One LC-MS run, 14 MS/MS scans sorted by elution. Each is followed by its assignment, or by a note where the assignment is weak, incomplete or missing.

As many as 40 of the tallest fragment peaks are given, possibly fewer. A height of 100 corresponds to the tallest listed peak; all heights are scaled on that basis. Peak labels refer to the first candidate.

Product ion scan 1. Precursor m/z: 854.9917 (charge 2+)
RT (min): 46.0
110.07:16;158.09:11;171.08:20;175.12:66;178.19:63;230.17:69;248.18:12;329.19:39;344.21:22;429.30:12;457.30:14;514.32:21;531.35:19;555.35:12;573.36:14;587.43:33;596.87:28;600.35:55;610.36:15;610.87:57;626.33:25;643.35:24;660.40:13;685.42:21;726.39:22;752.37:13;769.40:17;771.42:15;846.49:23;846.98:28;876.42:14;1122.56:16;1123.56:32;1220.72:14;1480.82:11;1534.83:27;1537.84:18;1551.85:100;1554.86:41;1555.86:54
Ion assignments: 175.12 y1+ +R, 876.42 y9+, 1122.56 y11+ +FV, 587.43 b1+ +[TMT6plex]-K[TMT6plex], 610.36 b8++, 158.09 y1-NH3+, 846.49 prec-NH3++, 230.17 intact tag
Peptide matches: {"[TMT6plex]-K[TMT6plex]FVGGSGQVSER": "90%"}
Molecular formula: C69[13C]8H127N19[15N]2O22
Bond coverage: 4 of 11
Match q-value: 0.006
Stretches of unproven order: F2-V3, G4-Q8, V9-E11

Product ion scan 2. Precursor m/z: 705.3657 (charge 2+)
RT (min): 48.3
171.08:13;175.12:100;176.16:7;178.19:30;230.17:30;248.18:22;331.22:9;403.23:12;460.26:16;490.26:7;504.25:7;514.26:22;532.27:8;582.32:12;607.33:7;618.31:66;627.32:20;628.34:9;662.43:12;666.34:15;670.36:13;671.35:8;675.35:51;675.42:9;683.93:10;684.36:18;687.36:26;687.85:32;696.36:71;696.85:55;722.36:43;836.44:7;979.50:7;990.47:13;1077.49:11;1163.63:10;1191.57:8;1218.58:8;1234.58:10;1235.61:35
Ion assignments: 175.12 y1+ +R, 403.23 y3+ +ID, 532.27 y4+ +E, 331.22 b1+ +[TMT6plex]-T, 460.26 b2+ +E, 607.33 b3+ +F, 722.36 b4+ +D, 504.25 b6++ +RE, 1235.61 b8+ +ID, 618.31 b8++, 514.26 y4-H2O+, 670.36 y5-H2O+, 671.35 y5-NH3+, 990.47 b6-NH3+, 1218.58 b8-NH3+, 696.36 prec-H2O++, 696.85 prec-NH3++, 230.17 intact tag
Peptide matches: {"[TMT6plex]-TEFDREIDR": "99%"}
Molecular formula: C57[13C]4H97N16[15N]O21
Bond coverage: 7 of 8
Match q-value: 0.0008
Stretches of unproven order: I7-D8

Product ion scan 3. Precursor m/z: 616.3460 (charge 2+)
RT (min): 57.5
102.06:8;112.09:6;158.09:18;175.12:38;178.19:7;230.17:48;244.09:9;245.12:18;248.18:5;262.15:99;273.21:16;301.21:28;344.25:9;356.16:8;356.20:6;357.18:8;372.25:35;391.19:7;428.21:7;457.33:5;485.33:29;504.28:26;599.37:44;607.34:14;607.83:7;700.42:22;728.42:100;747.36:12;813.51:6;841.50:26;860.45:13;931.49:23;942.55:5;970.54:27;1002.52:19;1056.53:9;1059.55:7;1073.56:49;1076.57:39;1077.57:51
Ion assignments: 175.12 y1+ +R, 262.15 y2+ +S, 391.19 y3+ +E, 504.28 y4+ +I, 747.36 y6+ +NE, 860.45 y7+ +L, 931.49 y8+ +A, 301.21 b1+ +[TMT6plex]-A, 372.25 b2+ +A, 485.33 b3+ +L, 599.37 b4+ +N, 728.42 b5+ +E, 841.50 b6+ +I, 970.54 b7+ +E, 158.09 y1-NH3+, 245.12 y2-NH3+, 273.21 a1+, 344.25 a2+, 457.33 a3+, 700.42 a5+, 813.51 a6+, 942.55 a7+, 607.34 prec-H2O++, 607.83 prec-NH3++, 244.09 internal-NE, 357.18 internal-LNE, 428.21 internal-ALNE, 102.06 imm E, 112.09 imm R-NH3, 230.17 intact tag
Peptide matches: {"[TMT6plex]-AALNEIESR": "99%"}
Molecular formula: C49[13C]4H91N14[15N]O18
Bond coverage: 8 of 8
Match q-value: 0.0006
Stretches of unproven order: none

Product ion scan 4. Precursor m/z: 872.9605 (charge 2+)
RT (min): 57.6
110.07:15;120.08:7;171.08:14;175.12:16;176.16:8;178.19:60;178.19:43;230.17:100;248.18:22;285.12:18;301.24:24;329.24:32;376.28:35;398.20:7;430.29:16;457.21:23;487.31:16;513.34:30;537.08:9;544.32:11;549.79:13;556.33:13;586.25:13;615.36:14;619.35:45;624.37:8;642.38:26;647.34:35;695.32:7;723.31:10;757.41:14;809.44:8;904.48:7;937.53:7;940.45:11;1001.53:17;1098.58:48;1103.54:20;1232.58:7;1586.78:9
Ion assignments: 376.28 y1+ +K[TMT6plex], 513.34 y2+ +H, 642.38 y3+ +E, 757.41 y4+ +D, 904.48 y5+ +F, 1001.53 y6+ +P, 1098.58 y7+ +P, 549.79 y7++, 329.24 b1+ +[TMT6plex]-V, 430.29 b2+ +T, 487.31 b3+ +G, 647.34 b4+ +C[Carbamidomethyl], 1103.54 b8+, 1232.58 b9+ +E, 624.37 y3-H2O+, 301.24 a1+, 619.35 a4+, 457.21 internal-PPFD, 586.25 internal-PPFDE, 723.31 internal-PPFDEH, 110.07 imm H, 120.08 imm F, 230.17 intact tag
Peptide matches: {"[TMT6plex]-VTGC[Carbamidomethyl]PPFDEHK[TMT6plex]": "99%"}
Molecular formula: C72[13C]8H123N17[15N]2O22S
Bond coverage: 10 of 10
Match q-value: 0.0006
Stretches of unproven order: none

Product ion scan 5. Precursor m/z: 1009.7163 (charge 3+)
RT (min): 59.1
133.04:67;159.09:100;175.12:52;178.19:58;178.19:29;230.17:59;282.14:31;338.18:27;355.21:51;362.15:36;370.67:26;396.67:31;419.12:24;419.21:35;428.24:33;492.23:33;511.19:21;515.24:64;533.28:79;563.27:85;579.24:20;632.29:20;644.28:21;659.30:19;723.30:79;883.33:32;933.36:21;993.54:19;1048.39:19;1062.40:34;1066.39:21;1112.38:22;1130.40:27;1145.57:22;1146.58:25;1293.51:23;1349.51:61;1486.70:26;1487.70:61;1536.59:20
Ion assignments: 175.12 y1+ +R, 419.21 y3+ +PM[Oxidation], 579.24 y4+ +C[Carbamidomethyl], 492.23 b2+ +[TMT6plex]-M[Oxidation]D, 563.27 b3+ +A, 723.30 b4+ +C[Carbamidomethyl], 883.33 b5+ +C[Carbamidomethyl], 1130.40 b7+ +C[Carbamidomethyl]S, 355.21 y3-CH4SO+, 515.24 y4-CH4SO+, 644.28 y5-CH4SO+, 933.36 y7-CH4SO+, 1062.40 y8-CH4SO+, 1349.51 y11-CH4SO+, 428.24 b2-CH4SO+, 659.30 b4-CH4SO+, 1066.39 b7-CH4SO+, 1112.38 b7-H2O+, 419.12 internal-EEC[Carbamidomethyl], 133.04 imm C(cam), 159.09 imm W, 230.17 intact tag
Peptide matches: {"[TMT6plex]-M[Oxidation]DAC[Carbamidomethyl]C[Carbamidomethyl]C[Carbamidomethyl]SVGAAWGTEEC[Carbamidomethyl]EEC[Carbamidomethyl]PM[Oxidation]R": "90%"}
Molecular formula: C114[13C]4H184N33[15N]O45S7
Bond coverage: 8 of 22
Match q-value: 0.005
Stretches of unproven order: M1-D2, C6-S7, V8-E19, P21-M22

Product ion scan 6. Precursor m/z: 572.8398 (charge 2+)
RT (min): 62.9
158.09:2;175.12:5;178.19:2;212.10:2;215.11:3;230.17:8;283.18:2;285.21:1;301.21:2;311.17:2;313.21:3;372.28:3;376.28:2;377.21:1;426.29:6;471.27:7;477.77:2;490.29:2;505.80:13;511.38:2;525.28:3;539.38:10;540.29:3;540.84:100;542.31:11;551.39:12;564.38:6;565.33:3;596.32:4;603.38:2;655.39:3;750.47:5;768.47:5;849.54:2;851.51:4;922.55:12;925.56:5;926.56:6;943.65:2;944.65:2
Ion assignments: 175.12 y1+ +R, 542.31 y6+, 655.39 y7+ +L, 768.47 y8+ +L, 377.21 b1+ +[TMT6plex]-M[Oxidation], 490.29 b2+ +L, 603.38 b3+ +L, 158.09 y1-NH3+, 215.11 y2-NH3+, 525.28 y6-NH3+, 426.29 b2-CH4SO+, 539.38 b3-CH4SO+, 750.47 b6-CH4SO+, 849.54 b7-CH4SO+, 540.84 prec-CH4SO++, 230.17 intact tag
Peptide matches: {"[TMT6plex]-M[Oxidation]LLPGGVGR": "90%"}
Molecular formula: C47[13C]4H90N13[15N]O13S
Bond coverage: 4 of 8
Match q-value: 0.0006
Stretches of unproven order: P4-G8

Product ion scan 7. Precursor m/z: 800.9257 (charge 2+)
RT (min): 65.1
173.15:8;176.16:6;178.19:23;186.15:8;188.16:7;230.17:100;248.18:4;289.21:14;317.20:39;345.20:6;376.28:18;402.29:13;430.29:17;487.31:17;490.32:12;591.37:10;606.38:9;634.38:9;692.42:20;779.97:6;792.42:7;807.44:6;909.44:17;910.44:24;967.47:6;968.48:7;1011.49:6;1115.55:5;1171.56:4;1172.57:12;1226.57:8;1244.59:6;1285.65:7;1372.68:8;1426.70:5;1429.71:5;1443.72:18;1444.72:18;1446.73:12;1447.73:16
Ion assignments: 376.28 y1+ +K[TMT6plex], 490.32 y2+ +N, 591.37 y3+ +T, 692.42 y4+ +T, 807.44 y5+ +D, 967.47 y6+ +C[Carbamidomethyl], 1171.56 y8+ +GF, 317.20 b1+ +[TMT6plex]-S, 430.29 b2+ +L, 487.31 b3+ +G, 634.38 b4+ +F, 909.44 b6+ +C[Carbamidomethyl]D, 289.21 a1+, 402.29 a2+, 606.38 a4+, 230.17 intact tag, 968.48 y6+ isotope
Peptide matches: {"[TMT6plex]-SLGFC[Carbamidomethyl]DTTNK[TMT6plex]": "99%"}
Molecular formula: C63[13C]8H115N15[15N]2O22S
Bond coverage: 9 of 9
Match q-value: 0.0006
Stretches of unproven order: none

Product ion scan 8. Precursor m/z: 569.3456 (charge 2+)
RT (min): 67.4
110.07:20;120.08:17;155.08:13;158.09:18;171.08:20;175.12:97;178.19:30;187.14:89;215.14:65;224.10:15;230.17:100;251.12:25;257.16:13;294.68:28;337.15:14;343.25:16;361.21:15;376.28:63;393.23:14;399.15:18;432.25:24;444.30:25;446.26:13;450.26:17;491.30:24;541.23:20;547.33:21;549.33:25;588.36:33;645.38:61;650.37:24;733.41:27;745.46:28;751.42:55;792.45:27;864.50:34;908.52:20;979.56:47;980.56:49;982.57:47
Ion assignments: 175.12 y1+ +R, 745.46 y7+, 393.23 b1+ +[TMT6plex]-Y, 450.26 b2+ +G, 549.33 b3+ +V, 650.37 b4+ +T, 751.42 b5+ +T, 864.50 b6+ +I, 158.09 y1-NH3+, 257.16 y2-NH3+, 432.25 b2-H2O+, 733.41 b5-H2O+, 230.17 intact tag
Peptide matches: {"[TMT6plex]-YGVTTIVR": "50%", "[TMT6plex]-YGVTTLVR": "50%"}
The sequence fits with Ile and with Leu.

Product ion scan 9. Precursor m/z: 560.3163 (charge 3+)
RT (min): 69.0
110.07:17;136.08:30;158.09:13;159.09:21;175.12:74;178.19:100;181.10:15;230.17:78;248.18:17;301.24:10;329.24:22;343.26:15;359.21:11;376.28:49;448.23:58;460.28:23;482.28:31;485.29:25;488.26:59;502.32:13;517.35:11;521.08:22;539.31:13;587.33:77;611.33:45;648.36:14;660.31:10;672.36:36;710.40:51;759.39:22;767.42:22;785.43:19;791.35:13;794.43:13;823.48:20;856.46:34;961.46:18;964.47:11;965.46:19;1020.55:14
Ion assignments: 175.12 y1+ +R, 482.28 y4+ +AHV, 611.33 y5+ +E, 710.40 y6+ +V, 823.48 y7+ +L, 359.21 b1+ +[TMT6plex]-E, 488.26 b2+ +E, 587.33 b3+ +V, 785.43 b5+ +PT, 856.46 b6+ +A, 158.09 y1-NH3+, 767.42 b5-H2O+, 110.07 imm H, 230.17 intact tag
Peptide matches: {"[TMT6plex]-EEVPTALVEAHVR": "99%"}
Molecular formula: C71[13C]4H124N19[15N]O23
Bond coverage: 9 of 12
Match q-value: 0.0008
Stretches of unproven order: P4-T5, A10-V12

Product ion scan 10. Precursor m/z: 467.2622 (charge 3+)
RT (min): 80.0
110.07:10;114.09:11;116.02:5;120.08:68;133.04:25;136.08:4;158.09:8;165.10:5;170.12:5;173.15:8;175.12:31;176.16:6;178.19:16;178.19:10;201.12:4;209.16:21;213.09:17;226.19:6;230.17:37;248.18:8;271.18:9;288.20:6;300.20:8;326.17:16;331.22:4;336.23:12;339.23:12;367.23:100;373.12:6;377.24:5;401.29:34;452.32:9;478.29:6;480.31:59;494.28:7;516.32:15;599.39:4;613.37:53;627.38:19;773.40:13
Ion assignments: 175.12 y1+ +R, 288.20 y2+ +L, 401.29 y3+ +L, 516.32 y4+ +D, 613.37 y5+ +P, 773.40 y6+ +C[Carbamidomethyl], 367.23 b1+ +[TMT6plex]-H, 480.31 b2+ +L, 627.38 b3+ +F, 158.09 y1-NH3+, 271.18 y2-NH3+, 339.23 a1+, 452.32 a2+, 599.39 a3+, 213.09 internal-PD, 326.17 internal-PDL, 373.12 internal-C[Carbamidomethyl]PD, 110.07 imm H, 120.08 imm F, 133.04 imm C(cam), 230.17 intact tag
Peptide matches: {"[TMT6plex]-HLFC[Carbamidomethyl]PDLLR": "99%"}
Molecular formula: C61[13C]4H103N16[15N]O15S
Bond coverage: 8 of 8
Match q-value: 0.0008
Stretches of unproven order: none

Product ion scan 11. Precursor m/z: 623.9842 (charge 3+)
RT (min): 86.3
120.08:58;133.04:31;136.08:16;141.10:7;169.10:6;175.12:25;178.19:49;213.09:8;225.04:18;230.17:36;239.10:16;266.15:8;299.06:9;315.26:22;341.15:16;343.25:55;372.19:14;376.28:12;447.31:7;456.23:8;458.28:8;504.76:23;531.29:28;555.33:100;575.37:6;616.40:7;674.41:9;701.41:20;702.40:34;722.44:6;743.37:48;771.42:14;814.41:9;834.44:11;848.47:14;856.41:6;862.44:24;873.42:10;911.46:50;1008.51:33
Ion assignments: 175.12 y1+ +R, 531.29 y4+ +QID, 266.15 y4++, 743.37 y6+ +PD, 372.19 y6++, 814.41 y7+ +A, 911.46 y8+ +P, 456.23 y8++, 1008.51 y9+ +P, 504.76 y9++, 343.25 b1+ +[TMT6plex]-I, 555.33 b3+ +PD, 702.40 b4+ +F, 862.44 b5+ +C[Carbamidomethyl], 315.26 a1+, 674.41 a4+, 834.44 a5+, 141.10 internal-PA-CO, 169.10 internal-PA, 213.09 internal-PD, 341.15 internal-PDQ, 120.08 imm F, 133.04 imm C(cam), 230.17 intact tag
Peptide matches: {"[TMT6plex]-IPDFC[Carbamidomethyl]PPAPDQIDR": "99%"}
Molecular formula: C80[13C]4H129N20[15N]O25S
Bond coverage: 9 of 13
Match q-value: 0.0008
Stretches of unproven order: P2-D3, P9-D10, Q11-D13

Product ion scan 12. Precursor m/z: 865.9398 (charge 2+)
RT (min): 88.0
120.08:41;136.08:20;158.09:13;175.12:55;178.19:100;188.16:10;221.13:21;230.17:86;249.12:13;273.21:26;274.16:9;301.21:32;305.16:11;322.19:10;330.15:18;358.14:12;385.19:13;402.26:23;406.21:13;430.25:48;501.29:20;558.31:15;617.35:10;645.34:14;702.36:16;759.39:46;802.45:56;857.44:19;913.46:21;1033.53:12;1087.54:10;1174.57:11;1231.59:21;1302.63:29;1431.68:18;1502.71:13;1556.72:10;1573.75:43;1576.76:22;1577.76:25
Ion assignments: 175.12 y1+ +R, 322.19 y2+ +F, 301.21 b1+ +[TMT6plex]-A, 430.25 b2+ +E, 501.29 b3+ +A, 558.31 b4+ +G, 645.34 b5+ +S, 702.36 b6+ +G, 759.39 b7+ +G, 913.46 b9+ +PG, 158.09 y1-NH3+, 305.16 y2-NH3+, 406.21 y3-NH3+, 273.21 a1+, 402.26 a2+, 617.35 a5+, 221.13 internal-FT-CO, 249.12 internal-FT, 120.08 imm F, 230.17 intact tag
Peptide matches: {"[TMT6plex]-AEAGSGGPGFTFTFR": "99%"}
Molecular formula: C76[13C]4H116N19[15N]O23
Bond coverage: 10 of 14
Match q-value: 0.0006
Stretches of unproven order: P8-G9, F10-T13

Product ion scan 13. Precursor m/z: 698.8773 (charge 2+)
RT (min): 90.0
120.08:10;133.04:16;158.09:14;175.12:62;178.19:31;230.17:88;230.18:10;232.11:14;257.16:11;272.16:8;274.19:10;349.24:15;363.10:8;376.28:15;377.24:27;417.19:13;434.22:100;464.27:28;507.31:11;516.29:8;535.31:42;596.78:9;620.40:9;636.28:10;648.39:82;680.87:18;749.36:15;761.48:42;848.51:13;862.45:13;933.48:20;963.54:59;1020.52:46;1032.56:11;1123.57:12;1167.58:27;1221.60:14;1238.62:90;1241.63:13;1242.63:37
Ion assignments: 175.12 y1+ +R, 274.19 y2+ +V, 434.22 y3+ +C[Carbamidomethyl], 636.28 y5+ +SD, 749.36 y6+ +L, 862.45 y7+ +L, 933.48 y8+ +A, 1020.52 y9+ +S, 377.24 b1+ +[TMT6plex]-F, 464.27 b2+ +S, 535.31 b3+ +A, 648.39 b4+ +L, 761.48 b5+ +L, 848.51 b6+ +S, 963.54 b7+ +D, 1123.57 b8+ +C[Carbamidomethyl], 158.09 y1-NH3+, 257.16 y2-NH3+, 417.19 y3-NH3+, 349.24 a1+, 507.31 a3+, 620.40 a4+, 272.16 internal-SAL, 363.10 internal-SDC[Carbamidomethyl], 120.08 imm F, 133.04 imm C(cam), 230.17 intact tag
Peptide matches: {"[TMT6plex]-FSALLSDC[Carbamidomethyl]VR": "99%"}
Molecular formula: C58[13C]4H102N15[15N]O18S
Bond coverage: 9 of 9
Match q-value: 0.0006
Stretches of unproven order: none

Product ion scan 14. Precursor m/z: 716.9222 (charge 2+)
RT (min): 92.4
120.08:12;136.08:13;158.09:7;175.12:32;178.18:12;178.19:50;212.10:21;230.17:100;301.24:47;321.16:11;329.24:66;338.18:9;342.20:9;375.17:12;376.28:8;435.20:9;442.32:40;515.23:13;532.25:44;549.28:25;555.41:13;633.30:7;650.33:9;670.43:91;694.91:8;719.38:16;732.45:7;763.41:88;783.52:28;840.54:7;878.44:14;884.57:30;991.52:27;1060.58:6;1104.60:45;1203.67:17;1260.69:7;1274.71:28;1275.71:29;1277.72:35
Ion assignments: 175.12 y1+ +R, 338.18 y2+ +Y, 549.28 y4+ +PN, 650.33 y5+ +T, 763.41 y6+ +L, 878.44 y7+ +D, 991.52 y8+ +L, 1104.60 y9+ +I, 329.24 b1+ +[TMT6plex]-V, 442.32 b2+ +I, 555.41 b3+ +L, 670.43 b4+ +D, 783.52 b5+ +L, 884.57 b6+ +T, 158.09 y1-NH3+, 321.16 y2-NH3+, 435.20 y3-NH3+, 532.25 y4-NH3+, 633.30 y5-NH3+, 301.24 a1+, 212.10 internal-PN, 342.20 internal-ILD, 375.17 internal-PNY, 136.08 imm Y, 230.17 intact tag
Peptide matches: {"[TMT6plex]-VILDLTPNYR": "99%"}
Molecular formula: C63[13C]4H110N15[15N]O18
Bond coverage: 8 of 9
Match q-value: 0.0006
Stretches of unproven order: P7-N8

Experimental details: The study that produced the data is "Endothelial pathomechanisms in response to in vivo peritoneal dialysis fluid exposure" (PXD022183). Taxon: Homo sapiens. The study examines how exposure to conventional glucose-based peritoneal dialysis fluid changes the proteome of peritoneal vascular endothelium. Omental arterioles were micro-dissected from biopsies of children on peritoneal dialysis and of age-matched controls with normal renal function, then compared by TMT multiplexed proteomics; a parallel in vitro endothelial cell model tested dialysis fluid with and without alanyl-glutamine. Enzyme: trypsin. Instrument and fragmentation method: Q Exactive, HCD.